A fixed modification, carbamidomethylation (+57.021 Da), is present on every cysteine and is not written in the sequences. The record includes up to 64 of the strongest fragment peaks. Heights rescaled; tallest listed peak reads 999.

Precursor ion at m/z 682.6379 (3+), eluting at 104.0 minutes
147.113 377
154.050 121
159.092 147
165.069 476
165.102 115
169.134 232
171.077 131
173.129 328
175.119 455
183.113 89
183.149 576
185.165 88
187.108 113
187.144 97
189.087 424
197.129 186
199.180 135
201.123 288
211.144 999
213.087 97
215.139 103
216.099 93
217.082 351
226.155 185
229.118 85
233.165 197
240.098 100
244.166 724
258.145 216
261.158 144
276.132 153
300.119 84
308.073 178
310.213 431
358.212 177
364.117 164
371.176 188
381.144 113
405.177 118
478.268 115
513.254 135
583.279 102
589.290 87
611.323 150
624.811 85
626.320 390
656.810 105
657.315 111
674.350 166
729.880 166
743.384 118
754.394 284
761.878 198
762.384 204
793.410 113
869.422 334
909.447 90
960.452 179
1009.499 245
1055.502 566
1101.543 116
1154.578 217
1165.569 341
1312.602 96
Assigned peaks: y1 = 147.11, y2 = 244.17, y4 = 478.27, y6 = 743.38, y9 2+ = 583.28, y10 = 1312.60, y10 2+ = 656.81, y12 2+ = 761.88, b2 = 217.08, b3 = 364.12, y2-H2O = 226.16, y5-NH3 = 589.29, y9-CH4SO = 1101.54, y10-CH4SO 2+ = 624.81, y12-CH4SO 2+ = 729.88, b3-CH4SO = 300.12, a2 = 189.09, internal-PLF = 358.21, internal-CPL = 371.18, y10 2+ 13C = 657.32, y12 2+ 13C = 762.38
Sequences that fit:
1. SEM(ox)CPLFFQM(ox)HQSFPK	0.99
PTMs: oxidation on M3 and oxidation on M10
Precursor mass error: +3.6 ppm
Explained intensity: 30%
Bonds covered: 9 of 15
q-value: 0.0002
Organism: Caenorhabditis elegans

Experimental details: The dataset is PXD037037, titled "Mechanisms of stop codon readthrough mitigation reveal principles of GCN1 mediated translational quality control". Species listed for the study: Caenorhabditis elegans and Homo sapiens. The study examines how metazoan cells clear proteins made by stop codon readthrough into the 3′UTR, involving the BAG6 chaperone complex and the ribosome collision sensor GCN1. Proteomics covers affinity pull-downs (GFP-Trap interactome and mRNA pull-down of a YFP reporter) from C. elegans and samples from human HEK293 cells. The sample was digested using trypsin. Acquisition: HCD on Q Exactive HF.